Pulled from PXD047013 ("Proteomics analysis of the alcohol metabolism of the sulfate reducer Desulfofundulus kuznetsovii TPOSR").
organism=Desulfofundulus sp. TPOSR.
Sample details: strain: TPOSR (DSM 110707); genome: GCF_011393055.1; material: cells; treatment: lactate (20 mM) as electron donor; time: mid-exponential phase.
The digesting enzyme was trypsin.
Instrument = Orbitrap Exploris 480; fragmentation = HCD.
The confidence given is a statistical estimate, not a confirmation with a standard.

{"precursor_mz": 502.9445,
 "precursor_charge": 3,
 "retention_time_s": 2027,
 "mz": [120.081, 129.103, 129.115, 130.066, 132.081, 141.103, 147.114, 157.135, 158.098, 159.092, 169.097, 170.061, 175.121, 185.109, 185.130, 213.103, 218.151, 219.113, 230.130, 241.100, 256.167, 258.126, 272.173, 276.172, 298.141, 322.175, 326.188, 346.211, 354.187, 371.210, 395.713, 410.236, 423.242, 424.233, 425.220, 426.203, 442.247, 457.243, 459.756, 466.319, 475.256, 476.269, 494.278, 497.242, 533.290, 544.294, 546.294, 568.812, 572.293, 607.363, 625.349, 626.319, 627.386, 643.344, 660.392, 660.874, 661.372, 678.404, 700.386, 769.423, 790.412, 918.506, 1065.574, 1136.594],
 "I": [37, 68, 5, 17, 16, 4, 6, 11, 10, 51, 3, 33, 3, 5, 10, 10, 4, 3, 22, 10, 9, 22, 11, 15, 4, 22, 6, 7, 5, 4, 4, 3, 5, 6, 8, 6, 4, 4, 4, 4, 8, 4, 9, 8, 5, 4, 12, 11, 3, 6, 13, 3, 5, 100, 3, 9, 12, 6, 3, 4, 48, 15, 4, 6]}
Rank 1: WAIAFKFPAEQAK (secure)
Precursor mass error: +5.7 ppm
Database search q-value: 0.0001
Protein match: DNA ligase (ligA, A0A1M6IUE0)
Protein positions: 309-321
Measured neutral mass: 1505.812 Da
What each peak is: {"y1": 147.114, "y2": 218.151, "y3": 346.211, "y4": 475.256, "y5": 546.294, "y6": 643.344, "y6++": 322.175, "y7": 790.412, "y7++": 395.713, "y8": 918.506, "y8++": 459.756, "y9": 1065.574, "y9++": 533.290, "y10++": 568.812, "y11++": 625.349, "y12++": 660.874, "b2": 258.126, "b3": 371.210, "b4": 442.247, "y1-H2O": 129.103, "y4-H2O": 457.243, "y6-NH3": 626.319, "b4-H2O": 424.233, "b6-NH3": 700.386, "a2": 230.130, "internal PA-CO": 141.103, "internal AI-CO": 157.135, "internal PA": 169.097, "internal AI": 185.130, "internal AF": 219.113, "internal AIA": 256.167, "internal FK": 276.172, "internal PAE": 298.141, "internal FKF": 423.242, "internal PAEQ": 426.203, "internal AFKF": 494.278, "internal PAEQA": 497.242, "imm(F)": 120.081, "imm(W)": 159.092, "y12++ iso1": 661.372}